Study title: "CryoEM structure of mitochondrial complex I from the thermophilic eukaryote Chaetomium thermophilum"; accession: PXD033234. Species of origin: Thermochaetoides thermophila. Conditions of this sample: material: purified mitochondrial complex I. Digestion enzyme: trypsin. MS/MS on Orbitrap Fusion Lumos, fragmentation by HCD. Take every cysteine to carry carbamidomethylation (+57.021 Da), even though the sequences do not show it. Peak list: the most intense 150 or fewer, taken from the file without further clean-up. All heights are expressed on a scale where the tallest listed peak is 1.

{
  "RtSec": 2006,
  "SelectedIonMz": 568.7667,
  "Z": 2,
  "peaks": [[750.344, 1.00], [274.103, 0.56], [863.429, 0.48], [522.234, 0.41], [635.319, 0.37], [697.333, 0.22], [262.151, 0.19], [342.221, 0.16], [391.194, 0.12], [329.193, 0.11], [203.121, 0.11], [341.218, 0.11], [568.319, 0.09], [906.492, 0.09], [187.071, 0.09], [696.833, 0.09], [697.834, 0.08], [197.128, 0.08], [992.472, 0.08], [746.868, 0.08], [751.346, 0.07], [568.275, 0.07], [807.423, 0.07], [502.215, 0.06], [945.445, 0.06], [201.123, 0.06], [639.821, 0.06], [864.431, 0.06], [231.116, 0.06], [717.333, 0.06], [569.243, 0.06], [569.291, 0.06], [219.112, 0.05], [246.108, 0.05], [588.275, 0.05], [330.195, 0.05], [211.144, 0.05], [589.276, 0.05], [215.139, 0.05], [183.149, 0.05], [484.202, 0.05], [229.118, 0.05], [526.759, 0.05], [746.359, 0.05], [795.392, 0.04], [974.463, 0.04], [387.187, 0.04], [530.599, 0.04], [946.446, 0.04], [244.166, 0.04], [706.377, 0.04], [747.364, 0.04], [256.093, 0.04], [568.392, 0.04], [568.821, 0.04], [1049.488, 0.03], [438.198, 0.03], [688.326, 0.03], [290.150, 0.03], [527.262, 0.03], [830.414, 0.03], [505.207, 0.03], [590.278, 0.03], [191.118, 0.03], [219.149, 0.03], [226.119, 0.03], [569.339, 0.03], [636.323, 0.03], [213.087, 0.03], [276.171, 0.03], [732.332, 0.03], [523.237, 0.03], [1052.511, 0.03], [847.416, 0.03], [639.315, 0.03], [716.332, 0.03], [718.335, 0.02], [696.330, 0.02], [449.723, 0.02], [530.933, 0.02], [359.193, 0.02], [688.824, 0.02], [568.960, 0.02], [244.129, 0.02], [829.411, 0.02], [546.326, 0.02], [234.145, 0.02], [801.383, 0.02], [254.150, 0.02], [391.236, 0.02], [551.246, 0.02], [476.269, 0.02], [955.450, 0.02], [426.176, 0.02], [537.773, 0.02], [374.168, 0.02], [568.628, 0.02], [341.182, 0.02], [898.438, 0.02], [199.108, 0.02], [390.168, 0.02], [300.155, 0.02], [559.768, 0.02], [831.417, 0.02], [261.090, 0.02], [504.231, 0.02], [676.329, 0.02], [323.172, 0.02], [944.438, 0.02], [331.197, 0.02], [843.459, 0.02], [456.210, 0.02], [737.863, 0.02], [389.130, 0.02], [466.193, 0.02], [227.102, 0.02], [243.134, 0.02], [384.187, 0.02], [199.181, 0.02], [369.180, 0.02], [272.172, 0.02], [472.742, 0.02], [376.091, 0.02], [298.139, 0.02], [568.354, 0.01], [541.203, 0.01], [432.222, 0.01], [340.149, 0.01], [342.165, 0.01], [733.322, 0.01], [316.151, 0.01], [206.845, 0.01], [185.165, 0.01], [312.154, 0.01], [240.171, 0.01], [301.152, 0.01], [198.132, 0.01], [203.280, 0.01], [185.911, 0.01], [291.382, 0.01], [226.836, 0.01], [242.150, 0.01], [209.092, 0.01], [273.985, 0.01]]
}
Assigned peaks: 262.151 y2 +SR; 391.194 y3 +E; 522.234 y4 +M; 635.319 y5 +I; 750.344 y6 +D; 863.429 y7 +I; 432.222 y7 2+; 992.472 y8 +E; 1049.488 y9 +G; 274.103 b3 +SGE; 387.187 b4 +I; 502.215 b5 +D; 374.168 y3-NH3; 505.207 y4-NH3; 732.332 y6-H2O; 733.322 y6-NH3; 974.463 y8-H2O; 256.093 b3-H2O; 369.180 b4-H2O; 484.202 b5-H2O; 246.108 a3; 359.193 a4; 187.071 internal GE; 201.123 internal ID-CO; 215.139 internal EI-CO; 229.118 internal ID; 243.134 internal EI; 261.090 internal ME; 300.155 internal GEI; 523.237 y4 isotope; 636.323 y5 isotope; 751.346 y6 isotope; 864.431 y7 isotope
Best match: SGEIDIMESR, confident, 99%
Modifications: none; Molecular formula: C45H77N13O19S; Theoretical neutral mass: 1135.5179 Da; Mass error: +0.8 ppm; Bonds covered: 8 of 9; Source protein: Hydrolase-like protein (CTHT_0010860, G0S0Q4); Protein's organism: Chaetomium thermophilum; Precursor neutral mass: 1135.519 Da; Residues whose order the peaks leave open: S9-R10